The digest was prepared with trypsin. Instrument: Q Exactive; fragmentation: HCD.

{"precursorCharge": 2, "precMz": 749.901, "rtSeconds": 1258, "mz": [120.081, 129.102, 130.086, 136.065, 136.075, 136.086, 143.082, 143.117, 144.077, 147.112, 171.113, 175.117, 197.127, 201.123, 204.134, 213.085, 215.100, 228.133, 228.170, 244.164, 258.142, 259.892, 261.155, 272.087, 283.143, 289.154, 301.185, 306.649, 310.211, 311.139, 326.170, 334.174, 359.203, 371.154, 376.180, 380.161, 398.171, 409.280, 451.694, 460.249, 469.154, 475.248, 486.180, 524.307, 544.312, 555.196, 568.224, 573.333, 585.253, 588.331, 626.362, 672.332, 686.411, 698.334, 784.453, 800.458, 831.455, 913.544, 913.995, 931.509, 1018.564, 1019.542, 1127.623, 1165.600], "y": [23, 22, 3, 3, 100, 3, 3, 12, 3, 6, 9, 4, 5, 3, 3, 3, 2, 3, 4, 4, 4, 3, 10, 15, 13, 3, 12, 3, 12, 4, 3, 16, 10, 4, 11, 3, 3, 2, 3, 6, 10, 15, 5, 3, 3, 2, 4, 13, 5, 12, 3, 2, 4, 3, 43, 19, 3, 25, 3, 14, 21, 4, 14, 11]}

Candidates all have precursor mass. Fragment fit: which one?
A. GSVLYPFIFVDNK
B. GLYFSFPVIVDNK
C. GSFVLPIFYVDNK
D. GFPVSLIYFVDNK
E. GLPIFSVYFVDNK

Final answer: B, GLYFSFPVIVDNK. The counts of b and y ions that match are 4 for A, 10 for B, 4 for C, 4 for D and 5 for E.

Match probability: 99%
Marked peaks:
- imm Y, 136.075
- y7+, 784.453
- imm F, 120.081
- y1-H2O+, 129.102
- y9+, 1018.564
- b3+, 334.174
- y4+, 475.248
- y8+, 931.509
- int. YF-CO, 283.143
- int. PVI, 310.211
- a2+, 143.117
- y5+, 588.331
- y3+, 376.180
- y2+, 261.155
- b2+, 171.113
- y1+, 147.112
- int. PV, 197.127
- int. YF, 311.139
- int. YFS-H2O, 380.161
- y1-NH3+, 130.086
- int. PVIVD, 524.307
- int. YFS, 398.171
- int. VD, 215.100
- int. PVIV, 409.280